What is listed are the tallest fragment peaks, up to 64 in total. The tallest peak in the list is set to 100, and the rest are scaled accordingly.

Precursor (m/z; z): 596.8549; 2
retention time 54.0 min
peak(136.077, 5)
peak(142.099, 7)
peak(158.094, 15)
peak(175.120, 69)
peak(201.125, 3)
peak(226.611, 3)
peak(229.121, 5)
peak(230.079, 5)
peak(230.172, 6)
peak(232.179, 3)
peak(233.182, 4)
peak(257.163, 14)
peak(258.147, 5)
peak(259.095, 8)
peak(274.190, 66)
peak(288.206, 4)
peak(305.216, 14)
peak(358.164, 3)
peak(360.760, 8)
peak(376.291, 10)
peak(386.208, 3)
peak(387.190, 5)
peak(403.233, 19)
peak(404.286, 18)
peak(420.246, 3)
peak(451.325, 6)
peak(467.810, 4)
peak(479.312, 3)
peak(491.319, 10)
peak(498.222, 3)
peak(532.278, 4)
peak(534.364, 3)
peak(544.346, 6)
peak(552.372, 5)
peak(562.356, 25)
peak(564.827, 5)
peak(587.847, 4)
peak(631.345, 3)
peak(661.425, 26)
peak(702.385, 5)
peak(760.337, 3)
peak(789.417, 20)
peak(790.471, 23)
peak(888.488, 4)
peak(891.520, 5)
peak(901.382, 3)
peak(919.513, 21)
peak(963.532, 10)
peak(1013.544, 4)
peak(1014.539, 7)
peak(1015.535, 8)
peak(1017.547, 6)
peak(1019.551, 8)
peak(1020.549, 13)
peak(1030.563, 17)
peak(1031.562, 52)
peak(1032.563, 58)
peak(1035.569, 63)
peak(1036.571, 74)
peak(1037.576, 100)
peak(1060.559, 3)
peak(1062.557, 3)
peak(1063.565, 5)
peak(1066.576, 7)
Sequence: [+304.2071]-VSAVEEVR
Probability correct: 99%
Modifications: a TMTpro tag on the N-terminus
Monoisotopic mass: 1191.6784 Da
Precursor error: +14.1 ppm
Measured neutral mass: 1191.695 Da
Peak assignments:
y1-NH3 158.094
y1 175.120
y2-NH3 257.163
int SAV 258.147
y2 274.190
intact tag 305.216
int VEE 358.164
a1 376.291
y3-NH3 386.208
int SAVE 387.190
y3 403.233
b1 404.286
b2 491.319
y4 532.278
a3 534.364
b3-H2O 544.346
b3 562.356
prec-H2O^2 587.847
y5 631.345
b4 661.425
y6 702.385
y7 789.417
b5 790.471
a6 891.520
b6 919.513

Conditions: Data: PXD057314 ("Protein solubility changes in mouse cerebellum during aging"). Derived from Mus musculus. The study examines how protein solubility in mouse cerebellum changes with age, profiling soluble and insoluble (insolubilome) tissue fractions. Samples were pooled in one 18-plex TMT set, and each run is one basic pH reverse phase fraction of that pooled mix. Conditions of this sample: run type: fraction series; material: cerebellum; fraction: 42. The digesting enzyme was trypsin. Peptides were fragmented with HCD and the spectra were recorded on Orbitrap Exploris 480.